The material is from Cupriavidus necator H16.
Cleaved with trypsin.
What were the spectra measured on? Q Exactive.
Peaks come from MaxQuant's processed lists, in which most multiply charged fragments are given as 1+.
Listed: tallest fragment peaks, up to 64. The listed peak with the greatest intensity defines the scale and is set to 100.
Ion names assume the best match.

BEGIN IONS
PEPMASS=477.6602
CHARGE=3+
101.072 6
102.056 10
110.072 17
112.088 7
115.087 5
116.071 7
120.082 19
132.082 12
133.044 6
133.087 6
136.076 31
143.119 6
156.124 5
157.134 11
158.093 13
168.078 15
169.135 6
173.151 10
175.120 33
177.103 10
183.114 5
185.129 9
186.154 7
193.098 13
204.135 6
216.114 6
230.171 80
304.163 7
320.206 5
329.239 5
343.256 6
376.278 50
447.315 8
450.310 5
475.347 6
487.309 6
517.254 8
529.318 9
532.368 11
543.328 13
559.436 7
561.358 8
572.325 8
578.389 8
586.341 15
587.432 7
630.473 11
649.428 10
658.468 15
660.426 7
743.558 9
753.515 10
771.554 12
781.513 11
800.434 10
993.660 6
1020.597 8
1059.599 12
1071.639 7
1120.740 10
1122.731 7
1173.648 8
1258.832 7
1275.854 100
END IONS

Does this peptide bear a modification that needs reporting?
The answer is yes: a TMT 6/10/11-plex tag on the N-terminus, a TMT 6/10/11-plex tag on K1 and a TMT 6/10/11-plex tag on K7.

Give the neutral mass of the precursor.
1429.959 Da, obtained as 3 × (m/z − 1.00728).

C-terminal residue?
Lysine (K)

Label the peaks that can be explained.
376.278: y1 | 475.347: y2 | 532.368: y3 | 660.426: y4 | 587.432: b1 | 658.468: b2 | 771.554: b3 | 450.310: b4++ | 559.436: a1 | 630.473: a2 | 743.558: a3 | 101.072: imm Q | 230.171: whole tag

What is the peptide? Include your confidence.
(tmt)-K(tmt)ALQGVK(tmt) - very high

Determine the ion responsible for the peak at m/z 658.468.
The peak at m/z 658.468 belongs to b2, i.e. the first 2 residues (KA), charge 1+.

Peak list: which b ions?
b1, b2, b3 and b4.